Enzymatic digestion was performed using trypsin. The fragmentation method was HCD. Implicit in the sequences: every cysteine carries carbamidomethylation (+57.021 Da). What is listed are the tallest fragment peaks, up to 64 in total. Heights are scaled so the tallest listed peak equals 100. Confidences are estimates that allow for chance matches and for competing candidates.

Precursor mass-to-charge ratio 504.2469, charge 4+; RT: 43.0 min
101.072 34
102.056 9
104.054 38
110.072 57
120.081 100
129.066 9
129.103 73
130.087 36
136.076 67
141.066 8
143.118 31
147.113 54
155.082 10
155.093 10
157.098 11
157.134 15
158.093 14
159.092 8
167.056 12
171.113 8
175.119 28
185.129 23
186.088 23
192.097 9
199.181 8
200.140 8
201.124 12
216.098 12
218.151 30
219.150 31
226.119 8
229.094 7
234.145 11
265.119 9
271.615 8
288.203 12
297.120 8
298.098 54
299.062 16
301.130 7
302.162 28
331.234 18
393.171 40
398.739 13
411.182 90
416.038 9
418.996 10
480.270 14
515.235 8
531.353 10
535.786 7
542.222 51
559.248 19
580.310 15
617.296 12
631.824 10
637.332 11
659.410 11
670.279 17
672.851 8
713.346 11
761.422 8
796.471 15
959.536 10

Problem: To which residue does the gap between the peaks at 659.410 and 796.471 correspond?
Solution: The gap equals 137.061 and corresponds to histidine (H), which has a residue mass of 137.059.

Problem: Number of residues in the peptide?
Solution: It has 17 residues.

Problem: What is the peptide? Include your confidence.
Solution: HCIMQANAEYHQSILAK [0.99]

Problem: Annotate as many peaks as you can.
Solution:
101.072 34 Imm-Q
102.056 9 Imm-E
104.054 38 Imm-M
110.072 57 Imm-H
120.081 100 ?
129.066 9 ?
129.103 73 y1-H2O
130.087 36 y1-NH3
136.076 67 Imm-Y
141.066 8 ?
143.118 31 ?
147.113 54 y1
155.082 10 ?
155.093 10 ?
157.098 11 ?
157.134 15 internal-LA-CO
158.093 14 internal-AN-CO
159.092 8 ?
167.056 12 ?
171.113 8 ?
175.119 28 ?
185.129 23 internal-LA
186.088 23 internal-AN
192.097 9 ?
199.181 8 ?
200.140 8 y2-H2O
201.124 12 y2-NH3
216.098 12 internal-QS
218.151 30 y2
219.150 31 ?
226.119 8 ?
229.094 7 ?
234.145 11 ?
265.119 9 ?
271.615 8 b4(2+)
288.203 12 ?
297.120 8 ?
298.098 54 b2
299.062 16 ?
301.130 7 internal-YH
302.162 28 ?
331.234 18 y3
393.171 40 b3-H2O
398.739 13 y7(2+)
411.182 90 b3
416.038 9 ?
418.996 10 ?
480.270 14 y8(2+)
515.235 8 ?
531.353 10 y5
535.786 7 y9-H2O(2+)
542.222 51 b4
559.248 19 ?
580.310 15 y10(2+)
617.296 12 ?
631.824 10 ?
637.332 11 y11(2+)
659.410 11 y6
670.279 17 b5
672.851 8 y12(2+)
713.346 11 ?
761.422 8 ?
796.471 15 y7
959.536 10 y8

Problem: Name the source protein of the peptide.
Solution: Programmed cell death 6-interacting protein (PDCD6IP, Q8WUM4), residues 249 to 265.